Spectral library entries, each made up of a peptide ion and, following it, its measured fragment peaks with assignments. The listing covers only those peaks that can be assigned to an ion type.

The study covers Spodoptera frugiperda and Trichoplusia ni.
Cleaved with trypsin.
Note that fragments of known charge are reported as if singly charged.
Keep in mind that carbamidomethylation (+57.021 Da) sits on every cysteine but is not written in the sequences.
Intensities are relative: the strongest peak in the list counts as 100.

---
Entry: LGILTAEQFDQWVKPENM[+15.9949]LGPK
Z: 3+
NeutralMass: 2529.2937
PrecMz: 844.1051
productMz: [901.445,837.445,2070.035,1029.546,2032.980,284.196,965.539,1961.948,1067.514,1128.601,171.113,301.186,1968.979,129.103,1064.616,779.397,244.165,391.160,1314.703,786.375,747.392,908.441]
I: [100,80,49,47,47,43,39,37,28,22,20,19,17,16,14,8,7,7,7,5,5,5]
ann: ["y_8","y_8-CH4SO","y_18-CH4SO","y_9","y_17","b_3","y_9-CH4SO","y_16","y_18^2+","y_10","b_2","y_3","y_17-CH4SO","y_1-H2O","y_10-CH4SO","y_13^2+","y_2","internal-QFD","y_11","y_7-H2O","y_13-CH4SO^2+","y_15-NH3^2+"]
Assignment confidence: almost certain

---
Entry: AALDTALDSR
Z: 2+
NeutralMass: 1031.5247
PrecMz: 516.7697
productMz: [777.375,662.348,890.460,262.151,561.300,759.363,490.263,143.082,872.450,229.118,377.179,644.335,256.165,157.134,201.124,371.193,961.497,270.108,330.167,943.478,185.129,300.155,175.119,401.205,288.120,217.082,173.093,454.232]
I: [100,62,45,40,29,22,21,19,13,9,9,6,5,5,5,4,4,4,4,4,4,4,3,3,2,2,2,2]
ann: ["y_7","y_6","y_8","y_2","y_5","y_7-H2O","y_4","b_2","y_8-H2O","internal-LD","y_3","y_6-H2O","b_3","internal-AL-CO","internal-LD-CO","b_4","y_9","internal-DTA-H2O","internal-LDT","y_9-H2O","internal-AL","internal-ALD","y_1","internal-ALDT","internal-DTA","internal-DT","internal-TA","b_5-H2O"]
Assignment confidence: almost certain

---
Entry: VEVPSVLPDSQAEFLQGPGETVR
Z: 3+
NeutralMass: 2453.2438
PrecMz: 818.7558
productMz: [715.375,843.431,229.118,956.518,284.161,658.354,120.081,212.104,628.257,1103.578,201.124,266.150,284.125,397.245,1303.669,175.119,826.412,328.186,375.230,1232.618,428.177]
I: [100,56,40,27,26,23,21,19,14,10,9,9,9,8,8,7,7,7,7,7,7]
ann: ["y_7","y_8","b_2","y_9","internal-VPS","y_6","immonium F","internal-GPG","internal-PDSQAE","y_10","a_2","internal-VPS-H2O","internal-PGE","internal-PSVL","y_12","y_1","y_8-NH3","b_3","y_3","y_11","internal-PDSQ"]
Assignment confidence: almost certain